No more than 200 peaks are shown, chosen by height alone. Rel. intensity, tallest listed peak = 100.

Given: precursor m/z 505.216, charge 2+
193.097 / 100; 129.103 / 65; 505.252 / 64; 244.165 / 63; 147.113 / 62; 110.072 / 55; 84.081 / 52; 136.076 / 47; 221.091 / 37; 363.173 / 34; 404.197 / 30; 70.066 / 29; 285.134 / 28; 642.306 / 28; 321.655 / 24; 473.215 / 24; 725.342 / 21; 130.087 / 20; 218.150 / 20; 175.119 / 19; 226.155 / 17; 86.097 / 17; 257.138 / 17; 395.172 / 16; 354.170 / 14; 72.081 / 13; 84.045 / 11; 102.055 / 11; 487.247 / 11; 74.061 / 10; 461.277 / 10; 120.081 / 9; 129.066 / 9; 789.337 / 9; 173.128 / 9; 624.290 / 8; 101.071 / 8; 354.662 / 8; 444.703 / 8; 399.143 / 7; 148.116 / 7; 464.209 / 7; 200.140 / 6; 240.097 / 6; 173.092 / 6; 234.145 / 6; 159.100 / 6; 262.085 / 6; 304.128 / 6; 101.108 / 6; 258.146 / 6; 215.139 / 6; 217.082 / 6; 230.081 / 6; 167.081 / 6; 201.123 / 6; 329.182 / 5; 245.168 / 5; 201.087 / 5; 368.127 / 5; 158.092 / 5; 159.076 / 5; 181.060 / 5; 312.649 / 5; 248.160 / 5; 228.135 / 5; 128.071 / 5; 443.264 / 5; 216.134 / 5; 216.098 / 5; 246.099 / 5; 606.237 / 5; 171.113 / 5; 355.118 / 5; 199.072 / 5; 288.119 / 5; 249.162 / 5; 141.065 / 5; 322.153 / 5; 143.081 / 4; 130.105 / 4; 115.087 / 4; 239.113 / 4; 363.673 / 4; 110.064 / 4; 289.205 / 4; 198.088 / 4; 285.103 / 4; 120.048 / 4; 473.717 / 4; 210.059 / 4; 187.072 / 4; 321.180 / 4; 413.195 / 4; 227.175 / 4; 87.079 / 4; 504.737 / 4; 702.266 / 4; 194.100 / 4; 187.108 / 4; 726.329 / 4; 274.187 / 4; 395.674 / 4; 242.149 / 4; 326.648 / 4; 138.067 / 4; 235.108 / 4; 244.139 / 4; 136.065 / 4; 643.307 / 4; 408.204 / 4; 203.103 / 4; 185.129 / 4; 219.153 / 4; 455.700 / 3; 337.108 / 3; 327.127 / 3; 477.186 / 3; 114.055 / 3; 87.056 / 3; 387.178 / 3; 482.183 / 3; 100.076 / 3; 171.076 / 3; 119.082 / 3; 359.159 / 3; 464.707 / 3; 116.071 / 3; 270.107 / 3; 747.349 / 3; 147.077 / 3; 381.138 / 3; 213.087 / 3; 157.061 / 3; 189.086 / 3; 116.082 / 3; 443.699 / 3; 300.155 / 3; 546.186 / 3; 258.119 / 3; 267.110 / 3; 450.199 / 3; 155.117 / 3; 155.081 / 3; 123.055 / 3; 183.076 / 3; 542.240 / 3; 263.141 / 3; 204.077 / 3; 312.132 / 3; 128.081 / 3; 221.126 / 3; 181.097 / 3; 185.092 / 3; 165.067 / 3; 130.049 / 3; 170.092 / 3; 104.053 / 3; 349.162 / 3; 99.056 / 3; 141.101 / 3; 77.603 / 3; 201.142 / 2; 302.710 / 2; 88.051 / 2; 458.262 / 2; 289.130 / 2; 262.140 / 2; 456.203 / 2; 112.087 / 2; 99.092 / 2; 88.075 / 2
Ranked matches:
#1 GYM[Oxidation]HTC[Carbamidomethyl]PK [0.95]
Chemical formula: C42H64N12O13S2; Matched intensity: 54%; Measured neutral mass: 1008.417 Da; Order taken from the database: G1-Y2, H4-T5
Peaks accounted for: 70.07 (P immonium), 74.06 (T immonium), 84.08 (K-NH3 immonium), 101.11 (K immonium), 104.05 (M immonium), 110.07 (H immonium), 129.10 (y1-H2O), 130.09 (y1-NH3), 130.11 (y1-H2O isotope), 136.08 (Y immonium), 147.11 (y1), 148.12 (y1 isotope), 193.10 (a2), 194.10 (a2 isotope), 221.09 (b2), 226.16 (y2-H2O), 239.11 (HT internal), 244.17 (y2), 245.17 (y2 isotope), 262.09 (TC[Carbamidomethyl] internal), 285.10 (M[Oxidation]H internal), 304.13 (b3-CH4SO), 312.65 (y5-H2O++), 321.66 (y5++), 322.15 (y5++ isotope), 363.17 (y6-CH4SO++), 363.67 (y6-CH4SO++ isotope), 368.13 (b3), 395.17 (y6++), 395.67 (y6++ isotope), 399.14 (HTC[Carbamidomethyl] internal), 404.20 (y3), 473.22 (p-CH4SO++), 473.72 (p-CH4SO++ isotope), 606.24 (b5), 624.29 (y5-H2O), 642.31 (y5), 643.31 (y5 isotope), 702.27 (b6-CH4SO), 725.34 (y6-CH4SO), 789.34 (y6)

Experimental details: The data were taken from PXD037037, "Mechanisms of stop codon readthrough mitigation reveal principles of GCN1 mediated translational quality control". Species listed for the study: Caenorhabditis elegans and Homo sapiens. Digest: trypsin. Instrument: Q Exactive HF (fragmentation by HCD).